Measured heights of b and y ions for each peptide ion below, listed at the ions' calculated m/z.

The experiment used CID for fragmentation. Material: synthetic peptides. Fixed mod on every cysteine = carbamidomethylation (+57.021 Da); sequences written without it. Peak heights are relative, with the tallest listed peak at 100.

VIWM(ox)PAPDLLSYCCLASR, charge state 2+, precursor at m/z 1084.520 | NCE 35
333.188	1	y3
399.239	8	b3
446.272	2	y4
546.274	34	b4
606.303	5	y5
643.327	2	b5
679.316	1	y11^2
714.364	19	b6
727.842	4	y12^2
763.361	2	y13^2
766.333	13	y6
811.887	30	y14^2
926.444	3	b8
929.397	10	y7
978.444	82	y16^2
1016.429	33	y8
1034.986	3	y17^2
1039.528	7	b9
1129.513	11	y9
1152.612	11	b10
1239.644	3	b11
1242.597	7	y10
1357.624	1	y11
1402.708	4	b12
1454.677	63	y12
1525.714	5	y13
1562.738	1	b13
1622.766	100	y14
1722.769	1	b14
1769.802	3	y15
1835.853	2	b15
1906.890	2	b16
1955.881	1	y16
1993.922	1	b17

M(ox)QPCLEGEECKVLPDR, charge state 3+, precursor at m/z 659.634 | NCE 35
194.103	1	y3^2
250.645	1	y4^2
276.101	5	b2
290.146	1	y2
300.179	1	y5^2
364.227	1	y6^2
373.154	1	b3
387.199	2	y3
444.242	1	y7^2
500.283	3	y4
508.763	1	y8^2
533.185	1	b4
573.285	1	y9^2
599.351	2	y5
601.795	4	y10^2
646.269	1	b5
666.317	1	y11^2
722.859	2	y12^2
727.446	1	y6
739.310	1	b12^2
775.311	1	b6
795.852	1	b13^2
802.874	2	y13^2
832.333	1	b7
844.378	1	b14^2
851.400	100	y14^2
887.477	1	y7
901.892	1	b15^2
915.430	1	y15^2
961.375	1	b8
1016.519	1	y8
1090.418	1	b9
1145.562	1	y9
1202.583	1	y10
1250.449	1	b10
1331.626	1	y11
1378.544	1	b11
1444.710	1	y12
1477.612	1	b12

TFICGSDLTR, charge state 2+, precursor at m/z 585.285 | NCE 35
175.119	2	y1
249.123	47	b2
276.167	5	y2
296.158	1	y5^2
324.669	1	y6^2
362.207	20	b3
389.251	6	y3
404.685	4	y7^2
461.227	95	y8^2
504.278	9	y4
522.238	16	b4
534.761	6	y9^2
579.260	1	b5
591.310	4	y5
648.331	56	y6
666.292	2	b6
781.319	3	b7
808.362	100	y7
894.403	3	b8
921.446	78	y8
995.450	3	b9
1068.514	1	y9

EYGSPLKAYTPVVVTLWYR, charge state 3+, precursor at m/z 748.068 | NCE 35
293.113	2	b2
319.176	1	y4^2
338.182	20	y2
350.135	2	b3
388.203	1	b7^2
419.235	7	y6^2
437.167	4	b4
468.769	9	y7^2
505.253	3	b9^2
518.303	4	y8^2
524.262	100	y3
534.219	3	b5
566.829	92	y9^2
604.303	7	b11^2
617.353	25	y10^2
637.346	54	y4
647.304	7	b6
653.838	19	b12^2
703.372	62	b13^2
734.403	4	y12^2
738.393	86	y5
752.906	4	b14^2
775.398	4	b7
798.451	2	y13^2
803.430	39	b15^2
837.462	66	y6
846.436	4	b8
859.972	14	b16^2
903.519	22	y15^2
936.530	45	y7
953.011	34	b17^2
975.546	13	y17^2
1009.499	12	b9
1034.543	22	b18^2
1035.599	15	y8
1110.547	40	b10
1132.651	17	y9
1207.599	3	b11
1233.699	4	y10
1306.668	5	b12
1396.762	1	y11
1405.736	2	b13
1504.805	1	b14
1605.852	1	b15

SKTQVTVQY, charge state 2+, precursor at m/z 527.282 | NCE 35
182.081	28	y1
216.134	14	b2
223.124	1	b4^2
310.140	48	y2
317.182	2	b3
323.182	1	b6^2
372.716	6	b7^2
409.208	16	y3
436.745	53	b8^2
445.241	13	b4
510.256	86	y4
544.309	100	b5
609.324	16	y5
645.357	24	b6
737.383	2	y6
744.425	63	b7
838.430	20	y7
872.484	81	b8
966.525	1	y8

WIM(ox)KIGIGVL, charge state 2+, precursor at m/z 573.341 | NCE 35
231.170	1	y2
288.192	6	y3
300.171	22	b2
344.696	1	b5^2
373.207	1	b6^2
401.276	3	y4
429.749	3	b7^2
447.206	19	b3
458.260	14	b8^2
458.297	14	y5
480.302	7	y9^2
507.794	86	b9^2
688.385	15	b5
699.476	25	y7
745.407	5	b6
846.512	100	y8
858.491	19	b7
915.512	9	b8
959.596	7	y9
1014.581	9	b9

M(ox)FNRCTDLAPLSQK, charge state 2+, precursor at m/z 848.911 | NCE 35
275.171	2	y2
295.111	1	b2
362.203	14	y3
409.154	1	b3
471.184	1	b7^2
475.287	2	y4
486.772	1	y9^2
527.726	1	b8^2
563.244	2	b9^2
565.255	2	b4
572.340	86	y5
611.771	4	b10^2
643.377	19	y6
644.838	8	y11^2
668.313	3	b11^2
701.859	4	y12^2
711.829	1	b12^2
725.286	1	b5
756.461	50	y7
775.858	2	b13^2
826.333	6	b6
871.488	3	y8
941.360	52	b7
972.536	2	y9
1054.444	21	b8
1125.482	100	b9
1132.567	2	y10
1222.534	1	b10
1288.668	1	y11
1335.618	12	b11
1402.711	1	y12
1422.650	7	b12
1549.779	1	y13
1550.709	3	b13

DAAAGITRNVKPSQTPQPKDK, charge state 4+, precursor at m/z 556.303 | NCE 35
187.071	11	b2
238.138	1	y6^3
244.147	2	y4^2
258.108	10	b3
262.140	1	y2
271.820	1	y7^3
308.177	1	y5^2
314.507	1	y8^3
329.146	4	b4
356.703	6	y6^2
375.868	1	y10^3
378.704	1	b8^2
386.167	1	b5
390.235	1	y3
398.891	1	b12^3
407.227	2	y7^2
418.566	1	y11^3
427.902	1	b13^3
471.256	2	y8^2
485.259	1	b10^2
487.287	14	y4
489.604	2	y13^3
499.251	3	b6
536.622	5	b16^3
549.307	7	b11^2
563.299	6	y10^2
575.320	6	y15^3
579.308	3	b17^3
597.833	1	b12^2
600.299	3	b7
611.659	2	b18^3
615.346	3	y5
627.346	8	y11^2
641.349	4	b13^2
654.357	8	b19^3
655.701	100	y18^3
676.880	3	y12^2
692.699	28	b20^3
703.059	5	y20^3
705.378	3	b14^2
712.399	17	y6
733.902	3	y13^2
755.902	4	b15^2
756.400	4	b8
804.429	1	b16^2
811.952	1	y14^2
813.446	2	y7
862.476	1	y15^2
868.458	2	b17^2
870.443	1	b9
919.018	1	y16^2
941.505	1	y8
947.529	1	y17^2
969.511	6	b10
983.047	1	y18^2
1028.537	1	y9
1038.545	1	b20^2
1097.606	1	b11
1125.590	2	y10
1409.750	1	b14

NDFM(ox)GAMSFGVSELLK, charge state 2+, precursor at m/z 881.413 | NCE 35
260.197	3	y2
373.281	6	y3
377.146	14	b3
490.277	3	y9^2
502.324	10	y4
524.181	17	b4
581.202	3	b5
589.356	44	y5
591.315	2	y11^2
652.240	18	b6
688.424	9	y6
693.344	14	y13^2
745.445	58	y7
766.878	52	y14^2
783.280	34	b7
824.391	16	y15^2
870.312	20	b8
892.514	33	y8
979.546	100	y9
1017.380	11	b9
1074.402	7	b10
1110.586	72	y10
1173.470	19	b11
1181.623	13	y11
1238.645	49	y12
1260.502	7	b12
1385.680	27	y13
1389.545	4	b13
1502.629	6	b14
1532.749	1	y14
1615.713	11	b15
1647.776	1	y15

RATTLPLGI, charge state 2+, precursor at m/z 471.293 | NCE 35
189.123	18	y2
228.146	1	b2
272.166	1	b5^2
302.207	1	y3
320.692	6	b6^2
329.193	1	b3
377.235	7	b7^2
399.260	96	y4
405.745	79	b8^2
430.241	3	b4
512.344	2	y5
543.325	100	b5
613.392	1	y6
640.378	2	b6
714.440	1	y7
753.462	46	b7
785.477	1	y8
810.483	32	b8

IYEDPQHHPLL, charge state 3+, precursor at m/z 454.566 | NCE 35
132.102	1	y1
240.152	1	y4^2
245.186	1	y2
277.155	19	b2
308.682	1	y5^2
342.239	11	y3
406.197	2	b3
421.238	68	y7^2
442.201	1	b7^2
478.751	9	y8^2
479.298	9	y4
510.730	10	b8^2
521.224	22	b4
543.272	76	y9^2
559.257	6	b9^2
615.799	18	b10^2
616.357	23	y5
618.277	1	b5
624.804	100	y10^2
744.415	2	y6
746.336	1	b6
841.468	1	y7
883.394	1	b7
956.495	1	y8
1020.453	1	b8
1117.506	1	b9